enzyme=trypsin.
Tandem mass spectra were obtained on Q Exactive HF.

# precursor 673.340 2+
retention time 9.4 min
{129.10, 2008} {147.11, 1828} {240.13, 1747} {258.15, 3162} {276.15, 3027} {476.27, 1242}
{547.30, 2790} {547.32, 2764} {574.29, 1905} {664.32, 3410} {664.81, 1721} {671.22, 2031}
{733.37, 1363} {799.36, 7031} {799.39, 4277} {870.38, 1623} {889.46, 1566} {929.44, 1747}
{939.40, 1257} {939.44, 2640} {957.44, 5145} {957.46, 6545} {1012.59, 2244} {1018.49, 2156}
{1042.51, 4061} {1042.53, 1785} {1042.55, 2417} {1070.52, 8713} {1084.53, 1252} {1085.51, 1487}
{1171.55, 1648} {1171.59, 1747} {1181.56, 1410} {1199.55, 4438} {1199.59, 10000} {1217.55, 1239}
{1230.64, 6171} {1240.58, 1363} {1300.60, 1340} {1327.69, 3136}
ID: DNNLRADASLEK
Confidence: 0.99
Alternative assignments: -
Modified residues: none | Elemental formula: C54H92N18O22 | Calculated mass: 1344.6634 Da | Bond coverage: 8 of 11 | Stretches of unproven order: N2-L4, A6-D7
Marked peaks: y1-H2O (129.10), y1 (147.11), y2-H2O (258.15), y2 (276.15), y4 (476.27), y7 (733.37), b7 (799.36), y8 (889.46), a9 (929.44), b9-H2O (939.44), b9 (957.44), b10 (1070.52), b11-H2O (1181.56), b11 (1199.55), y11 (1230.64)